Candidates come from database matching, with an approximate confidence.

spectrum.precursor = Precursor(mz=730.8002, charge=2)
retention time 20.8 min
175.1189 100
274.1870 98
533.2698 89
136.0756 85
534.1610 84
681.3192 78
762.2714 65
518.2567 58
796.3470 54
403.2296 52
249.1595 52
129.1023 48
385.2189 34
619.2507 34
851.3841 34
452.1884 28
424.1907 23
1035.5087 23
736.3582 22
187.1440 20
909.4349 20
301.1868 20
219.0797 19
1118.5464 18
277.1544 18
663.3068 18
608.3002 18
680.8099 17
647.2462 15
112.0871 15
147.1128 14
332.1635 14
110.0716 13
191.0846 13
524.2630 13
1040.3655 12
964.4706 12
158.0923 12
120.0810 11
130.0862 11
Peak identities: [(175.1189, "y1"), (274.1870, "y2"), (533.2698, "y8 2+"), (136.0756, "imm. Y"), (534.1610, "b4-H2O"), (681.3192, "y5"), (762.2714, "b6-H2O"), (518.2567, "y4"), (796.3470, "y6"), (403.2296, "y3"), (385.2189, "y3-H2O"), (909.4349, "y7"), (663.3068, "y5-H2O"), (647.2462, "b5-H2O"), (112.0871, "imm. R-NH3"), (524.2630, "y8-H2O 2+"), (1040.3655, "b8-H2O"), (158.0923, "y1-NH3")]
Proposed sequence: EDC[+47.9847]RIDYDEVR
Confidence: 0.85
Lower-ranked matches: another sequence or form 0.15
Modifications: trioxidation on C3
Intensity explained: 65%
Bond coverage: 8 of 10
Source protein: Serine hydroxymethyltransferase (glyA, A3DEB1)
Protein positions: 149-159
Species: Acetivibrio thermocellus
Measured neutral mass: 1459.586 Da
Order not shown by the fragments: E1-C3

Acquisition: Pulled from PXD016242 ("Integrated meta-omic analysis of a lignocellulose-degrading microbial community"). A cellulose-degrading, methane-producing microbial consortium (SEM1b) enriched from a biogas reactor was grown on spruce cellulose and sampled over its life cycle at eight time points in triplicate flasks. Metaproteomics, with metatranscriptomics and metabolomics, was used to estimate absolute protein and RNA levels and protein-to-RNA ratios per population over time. Protein cleavage by trypsin. Which instrument and fragmentation? Q Exactive and HCD.